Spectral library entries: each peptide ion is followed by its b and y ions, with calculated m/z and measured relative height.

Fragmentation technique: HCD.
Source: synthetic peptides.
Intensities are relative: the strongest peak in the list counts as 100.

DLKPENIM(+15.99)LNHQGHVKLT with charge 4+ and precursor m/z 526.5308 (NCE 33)
120.0655 37.5% y1
229.1183 20.8% b2
233.1496 23.6% y2
299.1896 2.8% y5 2+
349.1794 13.9% b6 2+
357.2133 6.9% b3
361.2445 38.9% y3
382.8841 6.9% y10 3+
391.7296 9.7% y7 2+
405.7214 5.6% b7 2+
431.8959 12.5% y11 3+
460.2591 19.4% y8 2+
460.3130 9.7% y4
469.5906 23.6% y12 3+
517.2805 38.9% y9 2+
573.8226 81.9% y10 2+
582.9700 61.1% y15 3+
583.3086 84.7% b5
592.8026 6.9% b10 2+
625.6683 29.2% y16 3+
647.3403 80.6% y11 2+
654.3933 13.9% y6
697.3515 100.0% b6
703.8823 9.7% y12 2+
760.9037 6.9% y13 2+
782.4519 13.9% y7
810.4356 29.2% b7
822.4016 6.9% b14 2+
873.9514 6.9% y15 2+
919.5108 8.3% y8

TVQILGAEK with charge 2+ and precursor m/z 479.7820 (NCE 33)
147.1128 16.0% y1
201.1234 50.0% b2
259.1526 7.0% y5 2+
276.1554 19.0% y2
329.1819 26.0% b3
347.1925 16.0% y3
404.2140 84.0% y4
429.2582 1.0% y8 2+
442.2660 4.0% b4
517.2980 90.0% y5
630.3821 68.0% y6
758.4407 100.0% y7
857.5091 5.0% y8

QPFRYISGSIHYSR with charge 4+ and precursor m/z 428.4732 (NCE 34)
175.1190 29.0% y1
262.1510 26.0% y2
281.6403 61.0% y4 2+
338.1823 10.0% y5 2+
373.1870 1.0% b3
381.6983 7.0% y6 2+
410.2090 14.0% y7 2+
425.2143 100.0% y3
446.9019 5.0% y11 3+
453.7250 34.0% y8 2+
495.9247 4.0% y12 3+
510.2671 21.0% y9 2+
528.2757 3.0% y13 3+
562.2732 63.0% y4
743.3835 2.0% y12 2+
762.3893 4.0% y6
819.4108 4.0% y7
906.4428 6.0% y8
1019.5269 3.0% y9

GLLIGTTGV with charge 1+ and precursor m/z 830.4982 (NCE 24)
171.1128 2.0% b2
276.1554 13.3% y3
284.1969 81.6% b3
377.2031 16.3% y4
397.2809 45.9% b4
434.2245 64.3% y5
454.3024 29.6% b5
547.3086 100.0% y6
555.3501 65.3% b6
656.3978 61.2% b7
660.3926 38.8% y7
713.4192 24.5% b8

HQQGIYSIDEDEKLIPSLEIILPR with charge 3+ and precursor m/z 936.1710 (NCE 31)
175.1190 3.0% y1
266.1248 15.0% b2
272.1717 4.0% y2
385.2558 3.0% y3
394.1833 3.0% b3
451.2048 1.0% b4
498.3398 2.0% y4
519.3213 3.0% y9 2+
564.2889 8.0% b5
611.4239 5.0% y5
727.3522 8.0% b6
740.4665 3.0% y6
814.3842 3.0% b7
828.8969 15.0% b14 2+
853.5505 2.0% y7
885.4388 6.0% b15 2+
927.4683 8.0% b8
940.5826 5.0% y8
977.4813 1.0% b17 2+
1037.6354 100.0% y9
1040.5804 2.0% y18 2+
1042.4952 6.0% b9
1122.1121 2.0% y19 2+
1150.7194 17.0% y10
1171.5378 3.0% b10
1263.8035 13.0% y11
1286.5648 8.0% b11
1415.6074 11.0% b12
1543.7023 2.0% b13

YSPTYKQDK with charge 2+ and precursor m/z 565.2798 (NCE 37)
147.1128 14.6% y1
251.1026 25.9% b2
262.1397 10.1% y2
341.1819 2.2% y5 2+
390.1983 25.9% y3
391.7058 12.4% y6 2+
440.2322 100.0% y7 2+
449.2031 2.2% b4
483.7482 19.1% y8 2+
518.2933 30.3% y4
681.3566 46.1% y5
782.4043 52.8% y6
879.4570 51.7% y7
966.4891 6.7% y8

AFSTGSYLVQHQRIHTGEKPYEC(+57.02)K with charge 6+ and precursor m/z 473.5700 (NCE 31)
147.1128 41.0% y1
219.1128 35.0% b2
306.1448 7.0% b3
307.1435 83.0% y2
348.6547 66.0% y5 2+
371.1745 6.0% y9 3+
412.7022 6.0% y6 2+
436.1860 19.0% y3
505.7342 9.0% y8 2+
506.5892 5.0% y12 3+
549.2753 30.0% y13 3+
551.2460 5.0% b6
556.2581 17.0% y9 2+
594.9617 76.0% y14 3+
596.2933 13.0% b11 2+
624.7875 7.0% y10 2+
637.6478 36.0% y15 3+
660.3226 7.0% b12 2+
670.6707 66.0% y16 3+
671.6694 24.0% b18 3+
681.3295 7.0% y11 2+
696.3021 100.0% y5
708.3654 48.0% y17 3+
759.3801 7.0% y12 2+
762.7198 12.0% y18 3+
794.9152 6.0% b14 2+
823.4094 13.0% y13 2+
824.3971 19.0% y6
891.9388 23.0% y14 2+
955.9681 7.0% y15 2+
1005.5023 4.0% y16 2+
1010.4612 12.0% y8
1111.5088 11.0% y9